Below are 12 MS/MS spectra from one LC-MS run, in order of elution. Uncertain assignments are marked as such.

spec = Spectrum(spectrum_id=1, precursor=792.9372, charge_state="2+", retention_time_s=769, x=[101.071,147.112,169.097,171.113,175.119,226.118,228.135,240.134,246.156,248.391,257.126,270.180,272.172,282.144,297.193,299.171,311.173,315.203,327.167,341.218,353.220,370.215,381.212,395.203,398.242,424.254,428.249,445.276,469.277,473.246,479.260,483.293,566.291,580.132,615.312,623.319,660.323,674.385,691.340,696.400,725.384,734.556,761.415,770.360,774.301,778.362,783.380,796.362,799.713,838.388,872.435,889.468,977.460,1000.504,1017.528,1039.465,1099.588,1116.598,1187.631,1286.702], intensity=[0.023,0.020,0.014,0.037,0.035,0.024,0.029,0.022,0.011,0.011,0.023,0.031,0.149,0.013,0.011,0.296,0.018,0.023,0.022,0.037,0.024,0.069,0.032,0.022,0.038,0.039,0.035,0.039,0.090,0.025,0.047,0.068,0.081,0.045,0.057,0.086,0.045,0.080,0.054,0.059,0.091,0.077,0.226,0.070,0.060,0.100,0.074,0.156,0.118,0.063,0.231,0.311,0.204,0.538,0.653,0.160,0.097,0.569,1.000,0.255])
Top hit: VAQVAVQQSTQQAVK
Probability correct: 99%
Monoisotopic mass: 1583.8631 Da
Cleavages seen: 10 of 14
What each peak is: 1187.631 -> y_11+; 1017.528 -> y_9+; 1116.598 -> y_10+; 1000.504 -> y_9-NH3+; 889.468 -> y_8+; 299.171 -> b_3+; 1286.702 -> y_12+; 872.435 -> y_8-NH3+; 761.415 -> y_7+; 1099.588 -> y_10-NH3+; 469.277 -> b_5+; 674.385 -> y_6+; 696.400 -> b_7+; 445.276 -> y_4+; 398.242 -> b_4+; 171.113 -> b_2+; 428.249 -> y_4-NH3+; 381.212 -> y_7++; 270.180 -> internal VAV; 228.135 -> internal QV; 101.071 -> imm(Q); 257.126 -> internal QQ; 147.112 -> y_1+; 282.144 -> b_3-NH3+

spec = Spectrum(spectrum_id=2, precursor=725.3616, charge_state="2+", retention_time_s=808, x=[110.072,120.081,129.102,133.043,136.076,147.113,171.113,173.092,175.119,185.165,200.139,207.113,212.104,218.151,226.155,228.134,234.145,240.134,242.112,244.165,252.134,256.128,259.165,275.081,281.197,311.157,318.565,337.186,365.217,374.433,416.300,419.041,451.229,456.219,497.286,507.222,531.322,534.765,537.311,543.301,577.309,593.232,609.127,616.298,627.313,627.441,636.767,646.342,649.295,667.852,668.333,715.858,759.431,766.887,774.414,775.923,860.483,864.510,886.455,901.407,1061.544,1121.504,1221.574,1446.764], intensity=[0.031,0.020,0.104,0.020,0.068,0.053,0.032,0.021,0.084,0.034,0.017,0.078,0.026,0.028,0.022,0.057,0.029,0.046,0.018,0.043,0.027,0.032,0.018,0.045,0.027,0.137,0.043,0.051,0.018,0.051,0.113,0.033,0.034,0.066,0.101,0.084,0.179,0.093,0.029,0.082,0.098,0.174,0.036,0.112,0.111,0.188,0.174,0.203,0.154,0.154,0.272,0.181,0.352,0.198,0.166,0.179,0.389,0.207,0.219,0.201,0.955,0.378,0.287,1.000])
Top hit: INC(+57.02)SNTLDDRLK as its M+1 isotope
Probability correct: 99%
Monoisotopic mass: 1447.7089 Da
Cleavages seen: 9 of 11
What each peak is: 1061.544 -> y_9+; 860.483 -> y_7+; 759.431 -> y_6+; 1221.574 -> y_10+; 668.333 -> y_11++; 646.342 -> y_5+; 715.858 -> parent-H2O++; 531.322 -> y_4+; 416.300 -> y_3+; 129.102 -> y_1-H2O+; 228.134 -> b_2+; 147.113 -> y_1+; 133.043 -> imm(C(cam)); 200.139 -> a_2+

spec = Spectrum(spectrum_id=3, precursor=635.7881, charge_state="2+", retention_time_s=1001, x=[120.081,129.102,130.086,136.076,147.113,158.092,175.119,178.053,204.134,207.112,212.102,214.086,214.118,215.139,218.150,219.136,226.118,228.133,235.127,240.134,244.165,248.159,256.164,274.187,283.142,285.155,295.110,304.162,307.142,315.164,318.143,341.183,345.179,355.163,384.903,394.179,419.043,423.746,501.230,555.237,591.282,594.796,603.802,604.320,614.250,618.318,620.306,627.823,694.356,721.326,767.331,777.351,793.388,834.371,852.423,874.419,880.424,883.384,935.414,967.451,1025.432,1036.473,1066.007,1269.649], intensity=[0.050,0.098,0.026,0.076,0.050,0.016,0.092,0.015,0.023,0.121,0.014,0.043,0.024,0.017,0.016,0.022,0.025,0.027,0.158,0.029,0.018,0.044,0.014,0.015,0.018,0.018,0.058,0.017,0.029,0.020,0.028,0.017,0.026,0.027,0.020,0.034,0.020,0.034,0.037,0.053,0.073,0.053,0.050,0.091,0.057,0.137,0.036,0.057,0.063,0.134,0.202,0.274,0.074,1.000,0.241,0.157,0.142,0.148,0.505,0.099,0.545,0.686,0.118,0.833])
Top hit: SFTTGGED(-18.01)GYVR
Probability correct: 85%
Monoisotopic mass: 1269.5626 Da
Cleavages seen: 7 of 11
What each peak is: 834.371 -> y_8+; 1036.473 -> y_10+; 935.414 -> y_9+; 777.351 -> y_7+; 207.112 -> a_2+; 175.119 -> y_1+; 136.076 -> imm(Y); 591.282 -> y_5+; 120.081 -> imm(F); 318.143 -> b_3-H2O+; 158.092 -> y_1-NH3+; 274.187 -> y_2+

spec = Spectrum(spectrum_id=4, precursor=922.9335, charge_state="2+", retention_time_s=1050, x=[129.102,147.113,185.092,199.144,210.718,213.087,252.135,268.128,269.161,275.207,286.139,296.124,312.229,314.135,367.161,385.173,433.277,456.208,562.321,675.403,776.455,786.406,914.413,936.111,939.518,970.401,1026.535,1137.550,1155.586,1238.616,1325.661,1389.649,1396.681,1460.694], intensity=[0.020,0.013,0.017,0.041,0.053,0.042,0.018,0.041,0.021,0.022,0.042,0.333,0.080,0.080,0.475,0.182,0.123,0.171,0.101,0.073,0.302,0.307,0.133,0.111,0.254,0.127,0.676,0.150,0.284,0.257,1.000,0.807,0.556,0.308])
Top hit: (+27.99)-SPTAASM(+15.99)ESYTLEGTKK
Probability correct: 85%
Monoisotopic mass: 1843.8510 Da
Cleavages seen: 13 of 16
What each peak is: 1325.661 -> y_12-CH4SO+; 1389.649 -> y_12+; 1026.535 -> y_9+; 367.161 -> b_4-H2O+; 296.124 -> b_3-H2O+; 1460.694 -> y_13+; 776.455 -> y_7+; 1155.586 -> y_10+; 939.518 -> y_8+; 385.173 -> b_4+; 456.208 -> b_5+; 914.413 -> parent-NH3++; 433.277 -> y_4+; 562.321 -> y_5+; 314.135 -> b_3+; 675.403 -> y_6+; 213.087 -> b_2+; 286.139 -> a_3+; 275.207 -> y_2+; 129.102 -> y_1-H2O+; 185.092 -> a_2+; 147.113 -> y_1+

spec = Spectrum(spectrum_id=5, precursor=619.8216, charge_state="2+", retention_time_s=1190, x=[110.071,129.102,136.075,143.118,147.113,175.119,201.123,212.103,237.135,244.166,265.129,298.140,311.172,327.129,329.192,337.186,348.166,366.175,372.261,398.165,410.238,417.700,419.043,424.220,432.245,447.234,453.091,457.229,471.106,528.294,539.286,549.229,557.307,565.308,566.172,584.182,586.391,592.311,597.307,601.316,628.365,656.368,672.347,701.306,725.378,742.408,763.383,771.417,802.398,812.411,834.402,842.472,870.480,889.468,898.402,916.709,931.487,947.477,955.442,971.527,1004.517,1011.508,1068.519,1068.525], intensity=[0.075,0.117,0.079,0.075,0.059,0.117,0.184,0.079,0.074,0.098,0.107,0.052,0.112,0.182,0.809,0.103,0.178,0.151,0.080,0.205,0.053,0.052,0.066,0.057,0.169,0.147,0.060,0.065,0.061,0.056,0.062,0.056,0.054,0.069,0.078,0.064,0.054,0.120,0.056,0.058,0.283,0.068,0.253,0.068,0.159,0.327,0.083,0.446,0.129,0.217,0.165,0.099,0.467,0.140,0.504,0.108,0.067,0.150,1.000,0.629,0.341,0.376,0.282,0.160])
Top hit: (+27.99)-SPNAVNPVVEGK
Probability correct: 40%
What each peak is: 742.408 -> y_7+; 628.365 -> y_6+; 398.165 -> b_4+; 327.129 -> b_3+; 432.245 -> y_4+; 725.378 -> y_7-NH3+; 129.102 -> y_1-H2O+; 147.113 -> y_1+

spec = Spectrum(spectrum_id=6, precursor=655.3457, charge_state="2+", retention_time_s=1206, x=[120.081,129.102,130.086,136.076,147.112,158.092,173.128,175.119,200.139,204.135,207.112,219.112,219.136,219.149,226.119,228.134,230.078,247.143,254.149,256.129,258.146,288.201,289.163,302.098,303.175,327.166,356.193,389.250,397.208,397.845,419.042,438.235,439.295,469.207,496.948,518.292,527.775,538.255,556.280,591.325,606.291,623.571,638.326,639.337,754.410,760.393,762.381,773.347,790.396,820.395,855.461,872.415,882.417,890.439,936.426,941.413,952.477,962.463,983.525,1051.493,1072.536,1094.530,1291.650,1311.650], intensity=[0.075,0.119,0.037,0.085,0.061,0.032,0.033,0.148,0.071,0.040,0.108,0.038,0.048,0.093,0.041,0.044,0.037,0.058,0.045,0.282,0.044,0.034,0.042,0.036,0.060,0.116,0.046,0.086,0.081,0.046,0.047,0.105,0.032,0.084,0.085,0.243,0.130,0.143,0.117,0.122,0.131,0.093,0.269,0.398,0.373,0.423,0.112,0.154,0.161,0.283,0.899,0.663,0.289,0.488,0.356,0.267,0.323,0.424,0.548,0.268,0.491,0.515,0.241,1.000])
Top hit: (+27.99)-LGGAQTVHETIR
Probability correct: 85%
Monoisotopic mass: 1308.6786 Da
Cleavages seen: 8 of 11
What each peak is: 855.461 -> y_7+; 983.525 -> y_8+; 754.410 -> y_6+; 256.129 -> b_3+; 518.292 -> y_4+; 175.119 -> y_1+; 538.255 -> b_6-H2O+; 556.280 -> b_6+; 327.166 -> b_4+; 389.250 -> y_3+; 228.134 -> a_3+; 288.201 -> y_2+; 158.092 -> y_1-NH3+

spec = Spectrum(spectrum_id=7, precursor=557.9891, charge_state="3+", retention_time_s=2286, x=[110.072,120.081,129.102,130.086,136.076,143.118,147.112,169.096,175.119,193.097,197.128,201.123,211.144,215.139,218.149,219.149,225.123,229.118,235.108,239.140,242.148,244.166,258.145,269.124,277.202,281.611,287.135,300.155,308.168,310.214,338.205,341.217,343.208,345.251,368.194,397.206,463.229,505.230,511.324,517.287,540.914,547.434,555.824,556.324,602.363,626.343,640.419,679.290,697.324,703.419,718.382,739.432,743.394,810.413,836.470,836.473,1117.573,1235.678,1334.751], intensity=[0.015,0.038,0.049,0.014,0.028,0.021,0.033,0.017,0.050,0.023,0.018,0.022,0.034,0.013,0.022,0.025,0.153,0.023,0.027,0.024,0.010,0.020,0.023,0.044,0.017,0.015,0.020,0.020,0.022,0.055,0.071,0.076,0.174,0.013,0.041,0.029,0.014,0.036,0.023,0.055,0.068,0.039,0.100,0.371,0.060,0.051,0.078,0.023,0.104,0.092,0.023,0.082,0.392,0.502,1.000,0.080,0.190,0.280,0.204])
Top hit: (+27.99)-VPLVGAGTIPHRVEAK
Probability correct: 85%
Monoisotopic mass: 1670.9468 Da
Cleavages seen: 8 of 15
What each peak is: 1235.678 -> y_12+; 1334.751 -> y_13+; 225.123 -> b_2+; 739.432 -> y_6+; 836.473 -> b_9+; 341.217 -> internal LVGA; 338.205 -> b_3+; 602.363 -> y_5+; 310.214 -> a_3+; 517.287 -> y_9-NH3++; 129.102 -> y_1-H2O+; 147.112 -> y_1+; 218.149 -> y_2+; 201.123 -> y_2-NH3+; 300.155 -> internal VEA; 287.135 -> internal GAGT; 197.128 -> a_2+; 110.072 -> imm(H); 130.086 -> y_1-NH3+

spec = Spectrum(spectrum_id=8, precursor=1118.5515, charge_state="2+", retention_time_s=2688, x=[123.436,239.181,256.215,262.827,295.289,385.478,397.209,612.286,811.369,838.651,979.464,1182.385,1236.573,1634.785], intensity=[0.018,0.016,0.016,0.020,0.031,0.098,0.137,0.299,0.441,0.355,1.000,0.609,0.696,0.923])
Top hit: AELTVSPTTVEGAPAGAAC(+57.02)FSAK as its M+1 isotope
Probability correct: 60%
What each peak is: 979.464 -> y_10+; 1634.785 -> y_17+; 1236.573 -> y_13+; 811.369 -> y_8+; 612.286 -> y_5+; 397.209 -> b_4-H2O+

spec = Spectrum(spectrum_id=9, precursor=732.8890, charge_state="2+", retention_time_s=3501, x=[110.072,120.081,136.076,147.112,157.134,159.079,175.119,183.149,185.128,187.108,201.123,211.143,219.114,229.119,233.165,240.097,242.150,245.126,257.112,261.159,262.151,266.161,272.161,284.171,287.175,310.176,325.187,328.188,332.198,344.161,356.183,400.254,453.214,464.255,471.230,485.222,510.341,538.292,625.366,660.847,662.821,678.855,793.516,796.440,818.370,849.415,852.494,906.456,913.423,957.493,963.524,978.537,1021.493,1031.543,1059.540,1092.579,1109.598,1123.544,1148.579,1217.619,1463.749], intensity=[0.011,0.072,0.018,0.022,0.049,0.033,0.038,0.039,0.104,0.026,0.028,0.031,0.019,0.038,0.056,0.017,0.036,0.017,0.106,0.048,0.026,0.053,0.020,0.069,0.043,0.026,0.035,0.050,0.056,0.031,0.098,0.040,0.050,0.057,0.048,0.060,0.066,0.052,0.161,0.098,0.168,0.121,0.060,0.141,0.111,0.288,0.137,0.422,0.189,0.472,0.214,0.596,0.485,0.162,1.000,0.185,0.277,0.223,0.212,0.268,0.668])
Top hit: (+27.99)-DLVEQNIDILHK
Probability correct: 80%
What each peak is: 1109.598 -> y_9+; 963.524 -> y_8-NH3+; 1092.579 -> y_9-NH3+; 625.366 -> y_5+; 852.494 -> y_7+; 257.112 -> b_2+; 356.183 -> b_3+; 284.171 -> y_2+; 510.341 -> y_4+; 485.222 -> b_4+; 266.161 -> y_2-H2O+; 328.188 -> a_3+; 229.119 -> a_2+; 147.112 -> y_1+; 110.072 -> imm(H)

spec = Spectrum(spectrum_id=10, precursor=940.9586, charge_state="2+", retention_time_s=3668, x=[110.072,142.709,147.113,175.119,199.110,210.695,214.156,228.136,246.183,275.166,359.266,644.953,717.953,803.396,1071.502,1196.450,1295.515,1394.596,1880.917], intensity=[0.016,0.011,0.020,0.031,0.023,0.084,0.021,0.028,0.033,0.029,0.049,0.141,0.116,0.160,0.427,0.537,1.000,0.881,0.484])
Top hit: C(+39.99)GLSHGLEDEDVVQIVK
Probability correct: 30%
What each peak is: 1295.515 -> b_12+; 1394.596 -> b_13+; 1196.450 -> b_11+; 1880.917 -> parent+; 359.266 -> y_3+; 246.183 -> y_2+; 228.136 -> internal VQ; 147.113 -> y_1+; 110.072 -> imm(H)

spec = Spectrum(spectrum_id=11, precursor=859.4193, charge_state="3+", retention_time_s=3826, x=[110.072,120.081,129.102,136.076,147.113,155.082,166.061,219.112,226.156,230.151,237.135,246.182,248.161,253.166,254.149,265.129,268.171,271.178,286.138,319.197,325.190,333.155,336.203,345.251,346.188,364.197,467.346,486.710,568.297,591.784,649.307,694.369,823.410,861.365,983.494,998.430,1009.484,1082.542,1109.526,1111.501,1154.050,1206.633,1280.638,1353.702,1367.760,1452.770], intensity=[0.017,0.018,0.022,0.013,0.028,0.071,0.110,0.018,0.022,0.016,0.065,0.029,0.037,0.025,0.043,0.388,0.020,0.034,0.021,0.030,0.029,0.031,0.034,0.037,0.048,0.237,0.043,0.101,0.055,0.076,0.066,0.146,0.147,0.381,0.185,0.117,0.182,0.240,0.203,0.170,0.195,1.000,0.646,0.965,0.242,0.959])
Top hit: GPVQNLDDHLANPTVNNAFAFATK, carrying a sodium ion in place of a proton (+21.982 Da) at an undetermined site
Probability correct: 40%
What each peak is: 861.365 -> b_8+; 364.197 -> b_4-H2O+; 983.494 -> y_9+; 998.430 -> b_9+; 591.784 -> b_11++; 155.082 -> b_2+; 254.149 -> b_3+; 248.161 -> y_2+; 333.155 -> internal NAF; 319.197 -> y_3+; 325.190 -> internal PVQ; 147.113 -> y_1+; 226.156 -> a_3+; 129.102 -> y_1-H2O+; 120.081 -> imm(F); 110.072 -> imm(H); 230.151 -> y_2-H2O+

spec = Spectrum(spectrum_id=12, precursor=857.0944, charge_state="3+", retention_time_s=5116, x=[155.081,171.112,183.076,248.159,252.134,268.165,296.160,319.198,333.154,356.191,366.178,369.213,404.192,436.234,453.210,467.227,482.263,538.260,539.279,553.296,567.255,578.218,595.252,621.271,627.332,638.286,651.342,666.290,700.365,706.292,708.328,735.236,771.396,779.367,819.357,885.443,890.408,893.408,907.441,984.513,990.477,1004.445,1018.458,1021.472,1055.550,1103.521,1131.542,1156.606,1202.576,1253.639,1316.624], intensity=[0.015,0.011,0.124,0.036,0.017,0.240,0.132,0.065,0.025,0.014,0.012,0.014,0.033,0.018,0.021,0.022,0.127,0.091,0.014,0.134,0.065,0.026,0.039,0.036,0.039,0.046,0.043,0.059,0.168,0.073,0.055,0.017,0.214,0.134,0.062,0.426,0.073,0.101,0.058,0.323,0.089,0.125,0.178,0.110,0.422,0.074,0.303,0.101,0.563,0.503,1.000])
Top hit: (+27.99)-GPIQNLDDHLANPTAVNAFAYATK
Probability correct: 80%
What each peak is: 1316.624 -> b_12+; 1202.576 -> b_11+; 1253.639 -> y_12+; 885.443 -> y_8+; 1055.550 -> y_10+; 984.513 -> y_9+; 1131.542 -> b_10+; 268.165 -> a_3+; 771.396 -> y_7+; 1018.458 -> b_9+; 700.365 -> y_6+; 553.296 -> y_5+; 296.160 -> b_3+; 482.263 -> y_4+; 183.076 -> b_2+; 1156.606 -> y_11+; 538.260 -> b_5+; 319.198 -> y_3+; 651.342 -> b_6+; 627.332 -> y_12++; 248.159 -> y_2+; 404.192 -> internal NAFA; 333.154 -> internal NAF; 453.210 -> internal AFAY; 155.081 -> a_2+; 369.213 -> internal PTAV; 356.191 -> internal IQN; 366.178 -> internal DHL; 171.112 -> internal AV

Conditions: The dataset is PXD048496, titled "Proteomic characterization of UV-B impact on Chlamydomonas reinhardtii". The material is from Chlamydomonas reinhardtii. Sample details: material: cells, membrane-enriched pellet; treatment: UV-B; time: 16 h; medium: High Salt Medium. Digested with trypsin. The data come from Q Exactive HF.